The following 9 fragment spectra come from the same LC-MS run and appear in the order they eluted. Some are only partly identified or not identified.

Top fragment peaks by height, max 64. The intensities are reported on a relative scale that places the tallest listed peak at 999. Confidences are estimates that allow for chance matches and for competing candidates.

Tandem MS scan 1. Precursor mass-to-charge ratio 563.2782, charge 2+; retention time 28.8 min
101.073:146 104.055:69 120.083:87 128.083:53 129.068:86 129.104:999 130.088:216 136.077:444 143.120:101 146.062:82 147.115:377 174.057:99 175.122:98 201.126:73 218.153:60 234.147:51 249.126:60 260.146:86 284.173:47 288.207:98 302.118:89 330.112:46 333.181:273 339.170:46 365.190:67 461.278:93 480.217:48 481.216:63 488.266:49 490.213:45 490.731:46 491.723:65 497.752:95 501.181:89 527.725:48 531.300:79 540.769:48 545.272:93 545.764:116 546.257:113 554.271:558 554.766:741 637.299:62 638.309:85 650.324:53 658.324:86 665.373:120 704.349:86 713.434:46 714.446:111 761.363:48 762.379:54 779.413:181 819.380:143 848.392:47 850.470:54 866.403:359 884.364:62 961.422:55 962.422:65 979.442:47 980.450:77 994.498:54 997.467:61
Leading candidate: QW(+31.99)NGFKGEK
Chance of being right: 90%
Next best: none
Assignments: 101.07 a1, 120.08 imm F, 129.10 y1-H2O, 130.09 y1-NH3, 147.12 y1, 330.11 b2-NH3, 333.18 y3, 461.28 y4, 481.22 b8-H2O++, 490.73 y8-NH3++, 501.18 b4-NH3, 554.27 prec-H2O++, 554.77 prec-NH3++, 665.37 y6, 762.38 y7-NH3, 779.41 y7, 961.42 b8-H2O, 962.42 b8-NH3, 979.44 b8, 980.45 y8-NH3

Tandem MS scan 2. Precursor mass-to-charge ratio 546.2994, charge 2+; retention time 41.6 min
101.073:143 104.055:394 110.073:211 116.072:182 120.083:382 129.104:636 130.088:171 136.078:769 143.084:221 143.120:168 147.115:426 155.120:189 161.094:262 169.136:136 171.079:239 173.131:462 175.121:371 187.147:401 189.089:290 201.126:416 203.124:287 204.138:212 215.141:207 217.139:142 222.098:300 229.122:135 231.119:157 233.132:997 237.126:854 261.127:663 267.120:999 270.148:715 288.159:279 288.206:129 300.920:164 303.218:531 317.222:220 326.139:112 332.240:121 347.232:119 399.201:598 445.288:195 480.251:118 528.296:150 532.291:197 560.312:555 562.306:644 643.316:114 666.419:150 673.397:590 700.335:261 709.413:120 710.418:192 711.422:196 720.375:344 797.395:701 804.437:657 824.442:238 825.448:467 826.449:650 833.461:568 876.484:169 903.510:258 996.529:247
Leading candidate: STVMLN(+0.98)QLGK
Chance of being right: 95%
Next best: none
Assignments: 101.07 imm Q, 104.06 imm M, 129.10 y1-H2O, 130.09 y1-NH3, 147.12 y1, 161.09 a2, 171.08 b2-H2O, 189.09 b2, 204.14 y2, 270.15 b3-H2O, 288.16 b3, 317.22 y3, 445.29 y4, 532.29 b5, 560.31 y5, 673.40 y6, 804.44 y7, 903.51 y8

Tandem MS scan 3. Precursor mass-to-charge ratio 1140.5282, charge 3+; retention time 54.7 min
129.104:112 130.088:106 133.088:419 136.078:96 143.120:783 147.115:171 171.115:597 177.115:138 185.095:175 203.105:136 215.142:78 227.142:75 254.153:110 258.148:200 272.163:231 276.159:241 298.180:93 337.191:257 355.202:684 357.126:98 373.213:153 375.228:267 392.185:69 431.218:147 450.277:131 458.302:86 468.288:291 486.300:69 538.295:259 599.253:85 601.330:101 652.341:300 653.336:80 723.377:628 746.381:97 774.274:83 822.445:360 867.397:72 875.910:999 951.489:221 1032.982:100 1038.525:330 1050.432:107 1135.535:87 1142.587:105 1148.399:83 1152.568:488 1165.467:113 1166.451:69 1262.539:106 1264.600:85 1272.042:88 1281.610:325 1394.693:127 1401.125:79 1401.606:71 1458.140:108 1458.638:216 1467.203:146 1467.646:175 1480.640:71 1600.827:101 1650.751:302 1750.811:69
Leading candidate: AVTTIDYLYDHQDDWGDLEN(+0.98)TEVANYVEK with an M+2 precursor
Chance of being right: 70%
Next best: AVTTIDYLYDHQDDWGDLENTEVANYVEK with an M+3 precursor, probability 20%
The extra dalton could be deamidation or an isotope peak.
Assignments (first sequence): 129.10 y1-H2O, 130.09 y1-NH3, 136.08 imm Y, 143.12 a2, 147.12 y1, 171.12 b2, 185.10 int TT-H2O, 203.11 int TT, 215.14 int TI, 254.15 b3-H2O, 258.15 y2-H2O, 272.16 b3, 276.16 y2, 355.20 b4-H2O, 373.21 b4, 375.23 y3, 392.19 int IDY, 431.22 int TTID, 458.30 a5, 468.29 b5-H2O, 486.30 b5, 538.30 y4, 601.33 b6, 652.34 y5, 723.38 y6, 746.38 b7-H2O, 822.45 y7, 875.91 y15-NH3++, 951.49 y8, 1262.54 y21-NH3++, 1458.14 y24-NH3++, 1458.64 y24-NH3++ M+1, 1650.75 b14, 1750.81 y15-NH3

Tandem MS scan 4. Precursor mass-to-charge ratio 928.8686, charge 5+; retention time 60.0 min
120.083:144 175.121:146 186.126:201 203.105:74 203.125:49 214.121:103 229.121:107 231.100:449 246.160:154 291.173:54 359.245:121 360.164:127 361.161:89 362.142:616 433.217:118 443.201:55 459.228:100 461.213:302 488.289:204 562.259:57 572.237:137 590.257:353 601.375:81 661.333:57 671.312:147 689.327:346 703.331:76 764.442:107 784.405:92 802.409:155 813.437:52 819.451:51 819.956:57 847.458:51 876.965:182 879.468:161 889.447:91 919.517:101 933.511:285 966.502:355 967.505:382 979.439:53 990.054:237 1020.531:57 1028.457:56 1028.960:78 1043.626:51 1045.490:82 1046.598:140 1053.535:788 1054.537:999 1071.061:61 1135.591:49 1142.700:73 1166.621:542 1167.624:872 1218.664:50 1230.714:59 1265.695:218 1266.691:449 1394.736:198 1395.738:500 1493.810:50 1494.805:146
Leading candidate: NVM(+15.99)DGYFDNSGYHLNVNVFTNELLLDAQAHPEKYPNLTIR with an M+2 precursor
Chance of being right: 75%
Next best: none
Assignments: 120.08 imm F, 175.12 y1, 186.13 a2, 214.12 b2, 361.16 b3, 819.45 y14++, 819.96 y14++ M+1, 876.97 y15++, 933.51 y16++, 990.05 y17++, 1028.46 b18++, 1028.96 b18++ M+1, 1046.60 y18++, 1218.66 y21++, 1230.71 y10

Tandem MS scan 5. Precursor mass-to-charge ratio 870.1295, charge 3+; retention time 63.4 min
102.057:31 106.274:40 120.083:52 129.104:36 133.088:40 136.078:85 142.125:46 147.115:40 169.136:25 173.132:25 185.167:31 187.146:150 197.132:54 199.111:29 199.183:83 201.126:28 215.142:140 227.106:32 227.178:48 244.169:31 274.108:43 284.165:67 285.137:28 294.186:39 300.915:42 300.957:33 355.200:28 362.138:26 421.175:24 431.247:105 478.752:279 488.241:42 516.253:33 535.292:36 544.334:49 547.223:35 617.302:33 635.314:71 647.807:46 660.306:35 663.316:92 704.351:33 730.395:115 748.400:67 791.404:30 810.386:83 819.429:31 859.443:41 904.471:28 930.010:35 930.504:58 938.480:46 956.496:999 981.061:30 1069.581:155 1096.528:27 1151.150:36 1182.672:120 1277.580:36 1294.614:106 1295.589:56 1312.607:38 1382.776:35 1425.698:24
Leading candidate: LTSADFIANYESILIPEGEIHFK with an M+1 precursor
Chance of being right: 99%
Next best: none
Assignments: 102.06 imm E, 120.08 imm F, 129.10 y1-H2O, 136.08 imm Y, 147.12 y1, 173.13 int SI-CO, 187.15 a2, 197.13 b2-H2O, 199.11 int PE-CO, 199.18 int IL-CO, 201.13 int SI, 215.14 b2, 227.11 int PE, 227.18 int IL, 274.11 int SAD, 284.17 b3-H2O, 285.14 int HF, 294.19 y2, 355.20 b4-H2O, 421.18 int SADF, 431.25 y3, 478.75 y8++, 488.24 b5, 535.29 y9++, 544.33 y4, 617.30 b6-H2O, 635.31 b6, 663.32 int PEGEIH, 730.40 y6, 748.40 b7, 819.43 b8, 859.44 y7, 930.50 y16++, 938.48 y8-H2O, 956.50 y8, 1069.58 y9, 1096.53 b10, 1182.67 y10, 1294.61 b12-H2O, 1295.59 b12-NH3, 1312.61 b12, 1382.78 y12, 1425.70 b13

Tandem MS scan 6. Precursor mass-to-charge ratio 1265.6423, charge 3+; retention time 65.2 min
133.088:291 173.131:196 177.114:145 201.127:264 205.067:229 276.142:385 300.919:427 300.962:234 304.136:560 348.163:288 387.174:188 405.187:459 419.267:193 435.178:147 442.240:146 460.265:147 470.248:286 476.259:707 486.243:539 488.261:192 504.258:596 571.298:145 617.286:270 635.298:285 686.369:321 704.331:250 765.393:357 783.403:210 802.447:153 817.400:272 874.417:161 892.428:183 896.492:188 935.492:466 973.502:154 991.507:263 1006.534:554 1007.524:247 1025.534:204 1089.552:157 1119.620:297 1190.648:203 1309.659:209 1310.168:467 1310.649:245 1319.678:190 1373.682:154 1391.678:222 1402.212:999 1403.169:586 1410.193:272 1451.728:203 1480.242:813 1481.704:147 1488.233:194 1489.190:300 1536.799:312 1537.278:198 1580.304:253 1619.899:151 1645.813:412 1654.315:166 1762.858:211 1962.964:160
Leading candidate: SIM(+15.99)GVMSLGVGQGADVVITAEGADEAEAIAGIEETMKK with an M+1 precursor
Chance of being right: 99%
Next best: none
Assignments: 173.13 a2, 201.13 b2, 205.07 int M(+15.99)G, 304.14 int M(+15.99)GV, 348.16 b3, 387.17 b4-H2O, 405.19 b4, 435.18 int M(+15.99)GVM, 476.26 a5, 486.24 b5-H2O, 504.26 b5, 571.30 b6-CH4SO, 617.29 b6-H2O, 635.30 b6, 704.33 b7-H2O, 765.39 y6, 817.40 b8-H2O, 874.42 b9-H2O, 892.43 b9, 935.49 y8, 973.50 b10-H2O, 991.51 b10, 1006.53 y9, 1119.62 y10, 1190.65 y11, 1309.66 y26++, 1310.17 y26++ M+1, 1319.68 y12, 1373.68 y27++, 1402.21 y28++, 1451.73 y29++, 1480.24 y30++, 1536.80 y31++, 1580.30 y32++, 1645.81 y33++, 1762.86 y17, 1962.96 y19

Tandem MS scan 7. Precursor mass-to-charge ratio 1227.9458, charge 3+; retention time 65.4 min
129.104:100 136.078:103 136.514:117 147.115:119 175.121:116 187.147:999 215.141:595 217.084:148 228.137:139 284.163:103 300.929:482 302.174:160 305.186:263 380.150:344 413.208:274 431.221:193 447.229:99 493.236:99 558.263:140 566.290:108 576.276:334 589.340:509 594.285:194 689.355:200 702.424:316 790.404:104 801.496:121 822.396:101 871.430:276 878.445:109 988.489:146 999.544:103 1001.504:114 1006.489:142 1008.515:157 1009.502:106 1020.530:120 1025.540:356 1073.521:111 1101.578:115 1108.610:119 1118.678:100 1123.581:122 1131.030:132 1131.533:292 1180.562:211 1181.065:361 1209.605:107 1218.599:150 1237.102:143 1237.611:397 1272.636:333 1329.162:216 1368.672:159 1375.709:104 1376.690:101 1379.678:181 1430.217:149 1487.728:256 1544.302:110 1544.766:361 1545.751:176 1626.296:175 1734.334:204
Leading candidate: TLSEYLDTTLAIVDQHVDENGEESGYVIGNITGK with an M+1 precursor
Chance of being right: 98%
Next best: none
Assignments: 129.10 y1-H2O, 136.08 imm Y, 147.12 y1, 187.15 a2, 215.14 b2, 217.08 int SE, 228.14 int NI, 284.16 b3-H2O, 302.17 b3, 305.19 y3, 380.15 int SEY, 413.21 b4-H2O, 431.22 b4, 493.24 int LSEY, 566.29 a5, 576.28 b5-H2O, 589.34 y6, 594.29 b5, 689.36 b6-H2O, 702.42 y7, 801.50 y8, 822.40 b7, 1006.49 b9-H2O, 1009.50 y19++, 1073.52 y20++, 1108.61 y11, 1131.03 y21++, 1131.53 y21++ M+1, 1180.56 y22++, 1181.07 y22++ M+1, 1237.10 y23++, 1237.61 y23++ M+1, 1272.64 y24++, 1329.16 y25++, 1379.68 y26++, 1430.22 y27++, 1487.73 y28++, 1544.30 y29++

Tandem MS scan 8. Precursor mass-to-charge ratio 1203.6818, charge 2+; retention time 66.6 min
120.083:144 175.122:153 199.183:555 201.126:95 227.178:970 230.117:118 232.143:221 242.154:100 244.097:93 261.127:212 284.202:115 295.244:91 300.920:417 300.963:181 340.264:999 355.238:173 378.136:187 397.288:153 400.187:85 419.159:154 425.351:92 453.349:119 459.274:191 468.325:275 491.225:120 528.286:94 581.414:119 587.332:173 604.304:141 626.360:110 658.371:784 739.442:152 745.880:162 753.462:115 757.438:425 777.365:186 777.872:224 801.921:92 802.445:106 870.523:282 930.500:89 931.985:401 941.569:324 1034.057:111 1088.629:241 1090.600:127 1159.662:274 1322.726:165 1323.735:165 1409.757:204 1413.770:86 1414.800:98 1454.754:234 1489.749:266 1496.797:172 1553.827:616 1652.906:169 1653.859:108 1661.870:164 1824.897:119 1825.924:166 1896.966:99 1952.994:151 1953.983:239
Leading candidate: IILIGAGDVGSSYAFALVAQNIGR with an M+1 precursor
Chance of being right: 99%
Next best: none
Assignments: 120.08 imm F, 175.12 y1, 199.18 a2, 227.18 b2, 232.14 y2, 242.15 int IGA, 244.10 int AGD, 284.20 int LIG, 340.26 b3, 355.24 int LIGA, 397.29 int ILIG, 425.35 a4, 453.35 b4, 459.27 y4, 581.41 b6, 587.33 y5, 658.37 y6, 753.46 b8, 757.44 y7, 870.52 y8, 941.57 y9, 1088.63 y10, 1159.66 y11, 1322.73 y12, 1323.74 y12 M+1, 1409.76 y13, 1496.80 y14, 1553.83 y15, 1652.91 y16, 1952.99 y20, 1953.98 y20 M+1

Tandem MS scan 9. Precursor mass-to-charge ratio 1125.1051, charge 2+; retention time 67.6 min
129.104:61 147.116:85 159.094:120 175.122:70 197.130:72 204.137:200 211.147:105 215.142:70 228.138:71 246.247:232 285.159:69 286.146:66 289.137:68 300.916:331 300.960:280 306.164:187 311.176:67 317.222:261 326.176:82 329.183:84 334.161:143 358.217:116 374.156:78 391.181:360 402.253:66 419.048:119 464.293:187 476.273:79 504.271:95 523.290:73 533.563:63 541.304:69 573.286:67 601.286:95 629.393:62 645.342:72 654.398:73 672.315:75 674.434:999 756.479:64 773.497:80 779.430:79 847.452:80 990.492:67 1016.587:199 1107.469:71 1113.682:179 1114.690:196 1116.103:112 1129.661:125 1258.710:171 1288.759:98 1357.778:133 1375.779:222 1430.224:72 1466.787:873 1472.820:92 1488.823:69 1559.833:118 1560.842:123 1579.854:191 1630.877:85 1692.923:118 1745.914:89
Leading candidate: WFGLNASDVEIENVPLFLGK with an M+1 precursor
Chance of being right: 99%
Next best: none
Assignments: 129.10 y1-H2O, 147.12 y1, 159.09 imm W, 197.13 int VP, 204.14 y2, 211.15 int PL, 228.14 int LN, 285.16 int GLN, 306.16 a2, 311.18 int NVP, 317.22 y3, 334.16 b2, 358.22 int PLF, 391.18 b3, 464.29 y4, 476.27 a4, 504.27 b4, 601.29 b5-NH3, 672.32 b6-NH3, 674.43 y6, 756.48 y7-NH3, 773.50 y7, 990.49 b9, 1016.59 y9, 1116.10 prec-NH3++, 1129.66 y10, 1258.71 y11, 1357.78 y12, 1472.82 y13, 1559.83 y14, 1560.84 y14 M+1, 1630.88 y15

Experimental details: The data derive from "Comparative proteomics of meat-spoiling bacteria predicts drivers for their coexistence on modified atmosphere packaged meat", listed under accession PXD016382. Sample details: material: bacterial cells; medium: meat simulation medium; time: exponential growth phase. Peptides were produced with trypsin as the protease. Spectra were recorded on Q Exactive HF-X using HCD fragmentation.